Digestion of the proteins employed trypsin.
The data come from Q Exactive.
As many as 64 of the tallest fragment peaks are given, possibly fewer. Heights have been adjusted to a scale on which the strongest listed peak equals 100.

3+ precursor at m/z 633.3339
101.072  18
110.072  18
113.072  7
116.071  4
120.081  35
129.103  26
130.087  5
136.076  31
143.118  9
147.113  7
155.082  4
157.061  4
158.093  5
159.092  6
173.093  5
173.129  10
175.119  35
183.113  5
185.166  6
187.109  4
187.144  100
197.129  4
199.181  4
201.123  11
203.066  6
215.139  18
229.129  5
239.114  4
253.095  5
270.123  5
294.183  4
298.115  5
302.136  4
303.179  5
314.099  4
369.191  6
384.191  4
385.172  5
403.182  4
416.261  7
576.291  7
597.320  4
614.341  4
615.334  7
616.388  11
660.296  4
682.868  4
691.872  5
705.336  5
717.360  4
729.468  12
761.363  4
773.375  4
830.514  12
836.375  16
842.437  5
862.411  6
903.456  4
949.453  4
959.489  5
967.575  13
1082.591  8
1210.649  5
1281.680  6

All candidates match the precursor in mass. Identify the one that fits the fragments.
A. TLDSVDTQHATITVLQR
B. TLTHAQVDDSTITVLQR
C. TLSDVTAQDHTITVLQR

C

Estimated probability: 99%
Peak identities: 101.07 Imm-Q | 110.07 Imm-H | 155.08 int TA-H2O | 158.09 y1-NH3 | 173.09 int TA | 173.13 int LS-CO | 175.12 y1 | 183.11 int LS-H2O | 187.14 a2 | 197.13 b2-H2O | 201.12 int LS | 203.07 int SD | 215.14 b2 | 239.11 int HT | 253.10 int DH | 302.14 int SDV | 303.18 y2 | 403.18 int SDVT | 416.26 y3 | 597.32 y10-NH3^2 | 616.39 y5 | 682.87 y12-H2O^2 | 691.87 y12^2 | 729.47 y6 | 830.51 y7 | 842.44 y15^2 | 967.58 y8 | 1082.59 y9 | 1210.65 y10 | 1281.68 y11